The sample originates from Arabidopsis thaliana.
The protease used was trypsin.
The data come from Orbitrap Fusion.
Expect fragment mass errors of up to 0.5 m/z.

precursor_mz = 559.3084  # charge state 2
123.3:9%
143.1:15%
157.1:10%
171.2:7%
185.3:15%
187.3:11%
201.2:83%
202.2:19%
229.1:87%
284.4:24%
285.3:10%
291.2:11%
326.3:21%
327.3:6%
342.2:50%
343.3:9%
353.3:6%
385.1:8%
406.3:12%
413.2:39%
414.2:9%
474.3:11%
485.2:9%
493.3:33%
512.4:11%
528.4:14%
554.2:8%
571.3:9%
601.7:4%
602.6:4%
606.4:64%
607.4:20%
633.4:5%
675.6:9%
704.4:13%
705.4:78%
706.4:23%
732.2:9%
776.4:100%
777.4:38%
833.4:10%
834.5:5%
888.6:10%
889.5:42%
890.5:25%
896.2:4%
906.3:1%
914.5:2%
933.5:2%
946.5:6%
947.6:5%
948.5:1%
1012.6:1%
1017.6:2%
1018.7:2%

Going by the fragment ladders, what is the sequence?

Precursor m/z = 559.3084, charge = 2+, neutral mass = 1116.602 Da.

Here is the y series, read from the C-terminus and starting from water plus a proton (19.018):
y? 291.2: +272.2 = an unresolved gap
y? 406.3: +115.1 = D
y? 493.3: +87.0 = S
y? 606.4: +113.1 = L/I
y? 705.4: +99.0 = V
y? 776.4: +71.0 = A
y? 889.5: +113.1 = L/I
From the last y ion to the whole peptide (MH+): 228.1 = perhaps D + L/I, or E + V, or M + P, or N + N (order unknown)

b ions in order from the N-terminus, measured from a proton (1.007):
b2 229.1: +228.1 = perhaps D + L/I, or E + V, or M + P, or N + N (order unknown)
b3 342.2: +113.1 = L/I
b4 413.2: +71.0 = A
b5 512.4: +99.2 = V
b? 914.5: +402.1 = an unresolved gap
Final b -> MH+ less water: 185.1 = perhaps A + N, or G + K/Q (order unknown)

From b 914.5, y 291.2 and the neutral mass: 87.1 = S

Result: [228.1 Da]LAVLSDS[185.1 Da], incomplete where a mass is shown. Read L as L or I.

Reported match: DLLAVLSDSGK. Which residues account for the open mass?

228.1 Da is DL, whose residues add up to 228.111.
185.1 Da is GK, whose residues add up to 185.116.
Its calculated mass is 1116.603 Da, and the precursor gives 1116.602.

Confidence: near certain, 99%
Peak identities:
291.2: y3
406.3: y4
493.3: y5
606.4: y6
705.4: y7
353.3: y7 2+
776.4: y8
889.5: y9
229.1: b2
342.2: b3
413.2: b4
512.4: b5
914.5: b9
201.2: a2
414.2: b4 M+1
706.4: y7 M+1
777.4: y8 M+1
890.5: y9 M+1